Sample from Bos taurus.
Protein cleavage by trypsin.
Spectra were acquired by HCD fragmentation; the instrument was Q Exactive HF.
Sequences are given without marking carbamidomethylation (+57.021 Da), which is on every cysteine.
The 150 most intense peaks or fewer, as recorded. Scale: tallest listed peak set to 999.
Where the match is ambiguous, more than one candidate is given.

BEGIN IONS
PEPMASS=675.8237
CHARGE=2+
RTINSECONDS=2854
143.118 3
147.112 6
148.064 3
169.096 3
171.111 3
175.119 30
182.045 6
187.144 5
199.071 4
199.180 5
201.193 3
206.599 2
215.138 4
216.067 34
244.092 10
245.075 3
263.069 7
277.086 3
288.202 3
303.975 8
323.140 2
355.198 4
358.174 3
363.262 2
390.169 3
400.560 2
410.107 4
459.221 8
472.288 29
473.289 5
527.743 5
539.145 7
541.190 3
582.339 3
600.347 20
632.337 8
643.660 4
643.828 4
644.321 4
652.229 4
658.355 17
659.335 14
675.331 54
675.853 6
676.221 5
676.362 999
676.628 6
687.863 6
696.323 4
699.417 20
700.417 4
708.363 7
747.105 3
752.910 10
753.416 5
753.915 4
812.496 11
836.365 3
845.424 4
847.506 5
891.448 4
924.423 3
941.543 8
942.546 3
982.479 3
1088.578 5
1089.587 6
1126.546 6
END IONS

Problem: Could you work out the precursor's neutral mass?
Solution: The expression (m/z − 1.00728) × 2 evaluates to 1349.633 Da.

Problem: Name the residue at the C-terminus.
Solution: Arginine, R.

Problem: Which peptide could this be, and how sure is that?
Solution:
  DM[+15.9949]M[+15.9949]ELVQPSIR (confidence 0.99)

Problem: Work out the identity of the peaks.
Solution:
175.119: y1
199.071: b2-CH4SO
263.069: b2
288.202: y2
390.169: internal-M[+15.9949]EL
410.107: b3
472.288: y4
473.289: y4 iso1
539.145: b4
582.339: y5-H2O
600.347: y5
643.828: parent-CH4SO++
652.229: b5
699.417: y6
700.417: y6 iso1
812.496: y7
941.543: y8
942.546: y8 iso1
1088.578: y9
1089.587: y9 iso1

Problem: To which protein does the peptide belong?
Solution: Secretagogin (SCGN, A5PJN0), residues 228 to 238.

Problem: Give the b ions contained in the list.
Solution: b2, b3, b4 and b5.

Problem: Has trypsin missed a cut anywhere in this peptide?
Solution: The peptide contains none.

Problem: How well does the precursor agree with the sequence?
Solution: theoretical_mz=675.8232; error=+0.7 ppm.